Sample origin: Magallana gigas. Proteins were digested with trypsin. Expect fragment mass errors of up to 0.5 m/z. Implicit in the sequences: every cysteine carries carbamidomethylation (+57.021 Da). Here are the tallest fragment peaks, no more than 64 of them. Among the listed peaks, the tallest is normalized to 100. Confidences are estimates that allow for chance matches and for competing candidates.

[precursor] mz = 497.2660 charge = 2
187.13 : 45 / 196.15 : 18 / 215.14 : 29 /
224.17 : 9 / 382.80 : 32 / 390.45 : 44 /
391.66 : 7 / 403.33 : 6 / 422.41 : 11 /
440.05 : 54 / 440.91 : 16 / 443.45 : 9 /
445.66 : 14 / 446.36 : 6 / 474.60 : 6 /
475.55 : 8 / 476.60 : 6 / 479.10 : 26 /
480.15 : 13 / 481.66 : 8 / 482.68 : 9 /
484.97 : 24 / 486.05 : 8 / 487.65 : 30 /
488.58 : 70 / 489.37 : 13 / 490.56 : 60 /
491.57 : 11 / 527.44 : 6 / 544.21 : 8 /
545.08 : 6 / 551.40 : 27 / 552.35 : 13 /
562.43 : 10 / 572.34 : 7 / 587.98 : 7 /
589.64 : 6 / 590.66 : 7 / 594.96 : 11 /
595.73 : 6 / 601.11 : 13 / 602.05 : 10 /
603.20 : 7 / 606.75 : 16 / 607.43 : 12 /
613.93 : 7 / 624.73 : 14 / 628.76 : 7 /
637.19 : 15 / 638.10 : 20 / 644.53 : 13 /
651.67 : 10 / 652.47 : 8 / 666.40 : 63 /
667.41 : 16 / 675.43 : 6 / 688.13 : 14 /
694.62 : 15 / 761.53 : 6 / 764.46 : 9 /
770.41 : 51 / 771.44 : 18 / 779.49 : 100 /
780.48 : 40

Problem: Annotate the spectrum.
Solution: {"422.41": "y3", "551.40": "y4", "666.40": "y5", "779.49": "y6", "390.45": "y6^2", "440.05": "y7^2", "215.14": "b2", "443.45": "b4", "572.34": "b5", "761.53": "y6-H2O", "187.13": "a2", "488.58": "prec-H2O^2", "552.35": "y4+i", "667.41": "y5+i", "780.48": "y6+i"}

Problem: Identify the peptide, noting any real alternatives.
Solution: DVIDEFKK, 0.90 / DVLDEFKK, 0.05

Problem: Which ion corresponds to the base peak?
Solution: What appears at m/z 779.49 is y6, namely the last 6 residues (IDEFKK), charge 1+.

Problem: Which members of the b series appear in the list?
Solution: b2, b4 and b5.